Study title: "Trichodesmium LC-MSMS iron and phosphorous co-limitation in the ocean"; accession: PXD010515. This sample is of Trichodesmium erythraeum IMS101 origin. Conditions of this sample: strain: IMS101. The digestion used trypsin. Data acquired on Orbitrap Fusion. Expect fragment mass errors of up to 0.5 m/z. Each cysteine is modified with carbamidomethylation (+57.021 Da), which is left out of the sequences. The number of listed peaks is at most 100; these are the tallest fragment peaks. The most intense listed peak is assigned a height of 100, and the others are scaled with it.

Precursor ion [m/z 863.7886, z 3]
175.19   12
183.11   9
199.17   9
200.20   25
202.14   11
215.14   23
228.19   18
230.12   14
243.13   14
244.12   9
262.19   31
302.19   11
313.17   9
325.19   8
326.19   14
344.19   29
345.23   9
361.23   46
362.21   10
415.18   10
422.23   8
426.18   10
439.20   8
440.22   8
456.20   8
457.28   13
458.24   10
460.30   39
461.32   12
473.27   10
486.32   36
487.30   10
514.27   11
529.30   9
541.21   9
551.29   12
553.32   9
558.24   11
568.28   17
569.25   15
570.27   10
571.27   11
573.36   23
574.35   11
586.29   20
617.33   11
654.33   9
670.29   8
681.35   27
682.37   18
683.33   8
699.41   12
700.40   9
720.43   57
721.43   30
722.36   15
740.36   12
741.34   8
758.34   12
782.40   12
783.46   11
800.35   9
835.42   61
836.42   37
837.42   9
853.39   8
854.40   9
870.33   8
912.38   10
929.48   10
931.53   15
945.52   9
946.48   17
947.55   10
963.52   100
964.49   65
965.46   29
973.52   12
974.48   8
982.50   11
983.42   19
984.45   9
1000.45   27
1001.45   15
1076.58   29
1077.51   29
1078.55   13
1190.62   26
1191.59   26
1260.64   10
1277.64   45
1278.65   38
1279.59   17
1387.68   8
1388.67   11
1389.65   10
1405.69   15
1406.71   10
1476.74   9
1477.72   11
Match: EITQNLTEAIAQSNIQDFLVVSR
Confidence: almost certain
Modifications: none
Monoisotopic mass: 2588.3446 Da
Precursor error: -0.2 ppm
Bond coverage: 20 of 22
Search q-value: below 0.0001
Protein: Type III effector Hrp-dependent outers (Tery_1764, Q114Q0)
Location: 66-88
Taxon: Trichodesmium erythraeum
Neutral mass: 2588.344 Da
Order not fixed by the main ion series: E1-I2, Q4-N5
Annotation: 175.19 (y1) | 215.14 (a2) | 243.13 (b2) | 262.19 (y2) | 326.19 (b3-H2O) | 344.19 (b3) | 361.23 (y3) | 362.21 (y3 isotope) | 460.30 (y4) | 461.32 (y4 isotope) | 558.24 (a5) | 568.28 (b5-H2O) | 573.36 (y5) | 574.35 (y5 isotope) | 586.29 (b5) | 681.35 (b6-H2O) | 699.41 (b6) | 720.43 (y6) | 721.43 (y6 isotope) | 782.40 (b7-H2O) | 800.35 (b7) | 835.42 (y7) | 836.42 (y7 isotope) | 912.38 (b8-NH3) | 929.48 (b8) | 945.52 (y8-H2O) | 946.48 (y8-NH3 or y17++) | 963.52 (y8) | 964.49 (y8 isotope) | 982.50 (b9-H2O) | 983.42 (b9-NH3) | 984.45 (b9-NH3 isotope) | 1000.45 (b9) | 1001.45 (b9 isotope) | 1076.58 (y9) | 1190.62 (y10) | 1277.64 (y11) | 1278.65 (y11 isotope) | 1405.69 (y12) | 1406.71 (y12 isotope) | 1476.74 (y13)